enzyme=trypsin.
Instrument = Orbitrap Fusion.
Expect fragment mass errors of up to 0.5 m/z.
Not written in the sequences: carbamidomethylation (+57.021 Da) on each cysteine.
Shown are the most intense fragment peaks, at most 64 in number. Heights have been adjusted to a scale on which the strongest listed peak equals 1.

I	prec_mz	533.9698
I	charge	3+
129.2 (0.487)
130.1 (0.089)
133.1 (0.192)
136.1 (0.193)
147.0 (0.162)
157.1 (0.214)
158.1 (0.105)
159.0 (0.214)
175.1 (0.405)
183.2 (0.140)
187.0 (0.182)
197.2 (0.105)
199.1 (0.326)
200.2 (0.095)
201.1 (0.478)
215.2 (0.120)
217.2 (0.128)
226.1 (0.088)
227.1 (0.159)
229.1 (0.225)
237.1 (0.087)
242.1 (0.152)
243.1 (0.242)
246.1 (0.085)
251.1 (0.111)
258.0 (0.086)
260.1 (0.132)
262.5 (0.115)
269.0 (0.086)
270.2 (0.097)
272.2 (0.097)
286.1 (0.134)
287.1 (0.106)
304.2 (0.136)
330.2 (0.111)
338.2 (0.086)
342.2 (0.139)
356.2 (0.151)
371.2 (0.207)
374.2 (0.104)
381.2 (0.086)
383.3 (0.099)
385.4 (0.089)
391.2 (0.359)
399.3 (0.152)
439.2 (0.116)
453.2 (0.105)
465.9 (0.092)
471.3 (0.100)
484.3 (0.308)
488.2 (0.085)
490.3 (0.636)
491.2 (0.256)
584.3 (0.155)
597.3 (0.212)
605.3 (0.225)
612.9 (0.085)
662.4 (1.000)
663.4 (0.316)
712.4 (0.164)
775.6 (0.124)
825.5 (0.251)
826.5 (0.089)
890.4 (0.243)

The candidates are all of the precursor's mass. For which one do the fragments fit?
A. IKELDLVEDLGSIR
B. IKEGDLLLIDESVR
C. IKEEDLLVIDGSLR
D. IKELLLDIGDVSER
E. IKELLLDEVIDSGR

Answer: D

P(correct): 0.99
Peak annotations: 175.1 [y1], 304.2 [y2], 391.2 [y3], 490.3 [y4], 605.3 [y5], 662.4 [y6], 890.4 [y8], 242.1 [b2], 371.2 [b3], 484.3 [b4], 597.3 [b5], 825.5 [b7], 157.1 [y1-H2O], 286.1 [y2-H2O], 374.2 [y3-NH3], 491.2 [y4 isotope], 663.4 [y6 isotope], 826.5 [b7 isotope]